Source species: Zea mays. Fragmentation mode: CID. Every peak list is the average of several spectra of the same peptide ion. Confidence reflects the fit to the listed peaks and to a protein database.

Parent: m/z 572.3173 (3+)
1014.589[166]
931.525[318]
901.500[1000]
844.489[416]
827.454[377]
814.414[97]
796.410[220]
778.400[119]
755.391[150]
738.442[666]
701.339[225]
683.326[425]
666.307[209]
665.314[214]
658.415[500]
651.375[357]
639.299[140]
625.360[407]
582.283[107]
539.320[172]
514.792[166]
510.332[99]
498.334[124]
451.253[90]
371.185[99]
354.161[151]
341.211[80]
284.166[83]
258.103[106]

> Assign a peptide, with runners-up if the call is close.
* QELAGTTIYLDILHK (near certain)

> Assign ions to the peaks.
- b2, 258.10
- y2, 284.17
- b3-NH3, 354.16
- b3, 371.19
- y7++, 451.25
- y4, 510.33
- b6-H2O, 582.28
- y5, 625.36
- b7-H2O, 683.33
- b7, 701.34
- y6, 738.44
- b8-H2O, 796.41
- b8, 814.41
- y7, 901.50
- y8, 1014.59

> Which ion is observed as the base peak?
The peak at m/z 901.500 is the ion y7, which here means the last 7 residues (YLDILHK), charge 1+.

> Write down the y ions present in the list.
y2, y4, y5, y6, y7 and y8.